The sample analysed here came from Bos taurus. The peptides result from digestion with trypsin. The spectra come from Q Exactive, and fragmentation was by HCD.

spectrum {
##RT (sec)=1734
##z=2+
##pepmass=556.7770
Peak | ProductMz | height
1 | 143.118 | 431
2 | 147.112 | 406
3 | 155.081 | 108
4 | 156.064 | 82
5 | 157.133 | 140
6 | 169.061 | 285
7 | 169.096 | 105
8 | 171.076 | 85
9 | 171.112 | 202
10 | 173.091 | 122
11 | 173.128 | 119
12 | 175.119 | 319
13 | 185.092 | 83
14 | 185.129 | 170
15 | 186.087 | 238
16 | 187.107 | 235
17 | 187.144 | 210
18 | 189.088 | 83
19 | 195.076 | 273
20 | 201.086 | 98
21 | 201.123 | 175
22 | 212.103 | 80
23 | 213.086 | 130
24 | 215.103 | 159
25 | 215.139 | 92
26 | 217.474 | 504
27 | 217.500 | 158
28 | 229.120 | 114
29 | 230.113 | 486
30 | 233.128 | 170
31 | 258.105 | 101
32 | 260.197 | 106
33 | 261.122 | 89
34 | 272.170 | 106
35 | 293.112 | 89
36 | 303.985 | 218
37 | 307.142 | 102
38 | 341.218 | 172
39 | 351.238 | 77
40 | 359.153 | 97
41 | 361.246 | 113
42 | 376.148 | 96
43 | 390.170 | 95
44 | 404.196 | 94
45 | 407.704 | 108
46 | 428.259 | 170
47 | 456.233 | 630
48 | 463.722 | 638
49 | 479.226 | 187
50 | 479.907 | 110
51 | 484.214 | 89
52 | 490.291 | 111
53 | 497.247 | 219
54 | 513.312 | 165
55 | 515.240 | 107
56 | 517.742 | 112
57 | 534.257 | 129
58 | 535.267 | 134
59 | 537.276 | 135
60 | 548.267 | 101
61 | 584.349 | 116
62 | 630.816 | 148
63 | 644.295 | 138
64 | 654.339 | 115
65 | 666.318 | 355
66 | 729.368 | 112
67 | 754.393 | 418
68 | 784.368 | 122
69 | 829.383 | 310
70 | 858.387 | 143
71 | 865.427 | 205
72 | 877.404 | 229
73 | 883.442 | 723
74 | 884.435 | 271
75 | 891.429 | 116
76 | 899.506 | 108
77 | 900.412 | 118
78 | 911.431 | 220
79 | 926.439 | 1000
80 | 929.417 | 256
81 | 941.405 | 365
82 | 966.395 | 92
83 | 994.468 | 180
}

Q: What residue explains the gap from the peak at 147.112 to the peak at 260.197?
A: Gap: 113.085 | Match: leucine or isoleucine (L/I) | Residue mass: 113.084

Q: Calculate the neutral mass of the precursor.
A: It is 1111.539 Da, since (m/z − 1.00728) × 2 gives that value.

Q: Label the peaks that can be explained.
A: y(1) +K (147.112), y(2) +L (260.197), y(3) +T (361.246), y(4) +E (490.291), y(6) +TY (754.393), y(7) +E (883.442), b(2) +TQ (230.113), b(3) +E (359.153), y(7)-H2O (865.427), y(8)-NH3 (994.468), y(8)-H2O(2+) (497.247), b(2)-H2O (212.103), b(2)-NH3 (213.086), precursor-NH3(2+) (548.267)

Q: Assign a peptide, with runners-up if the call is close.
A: {"TQETYETLK": 0.99}